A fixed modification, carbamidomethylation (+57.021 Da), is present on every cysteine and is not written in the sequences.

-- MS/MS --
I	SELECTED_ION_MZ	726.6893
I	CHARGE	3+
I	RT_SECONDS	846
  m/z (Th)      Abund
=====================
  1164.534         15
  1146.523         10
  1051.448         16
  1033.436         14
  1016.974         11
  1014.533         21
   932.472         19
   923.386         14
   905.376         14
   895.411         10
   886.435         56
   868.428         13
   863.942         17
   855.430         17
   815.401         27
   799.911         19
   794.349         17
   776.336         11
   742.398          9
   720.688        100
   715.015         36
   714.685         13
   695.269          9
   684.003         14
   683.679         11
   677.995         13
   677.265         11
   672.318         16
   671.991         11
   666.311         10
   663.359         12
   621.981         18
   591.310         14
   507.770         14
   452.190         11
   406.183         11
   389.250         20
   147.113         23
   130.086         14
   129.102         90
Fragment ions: 147.11 -> y1 +K; 389.25 -> y3 +NK; 591.31 -> y5 +SD; 815.40 -> y7 +SH; 886.44 -> y8 +A; 1014.53 -> y9 +K; 507.77 -> y9++; 742.40 -> y13++; 799.91 -> y14++ +D; 863.94 -> y15++ +Q; 932.47 -> y16++ +H; 621.98 -> y16+++; 683.68 -> y18+++ +GQ; 452.19 -> b4; 695.27 -> b6 +QD; 794.35 -> b7 +V; 923.39 -> b8 +E; 1051.45 -> b9 +Q; 1164.53 -> b10 +L; 895.41 -> b16++; 129.10 -> y1-H2O; 130.09 -> y1-NH3; 868.43 -> y8-H2O; 855.43 -> y15-NH3++; 677.27 -> b6-H2O; 776.34 -> b7-H2O; 905.38 -> b8-H2O; 1033.44 -> b9-H2O; 1146.52 -> b10-H2O; 720.69 -> p-H2O+++
Assignment: EGQHQDVEQLKASHSDNKK (prob. 0.99)
Calculated monoisotopic mass: 2177.0461 Da | Mass error: -0.0 ppm | Intensity explained: 82% | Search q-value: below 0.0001 | Order not fixed by the main ion series: G2-Q3, S13-H14, S15-D16, N17-K18

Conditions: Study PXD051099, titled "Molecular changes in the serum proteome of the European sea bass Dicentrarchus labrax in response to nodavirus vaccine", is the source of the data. Material from Dicentrarchus labrax was analysed. The sample: material: blood serum. The peptides result from digestion with trypsin. The instrument in this experiment was Orbitrap Exploris 480.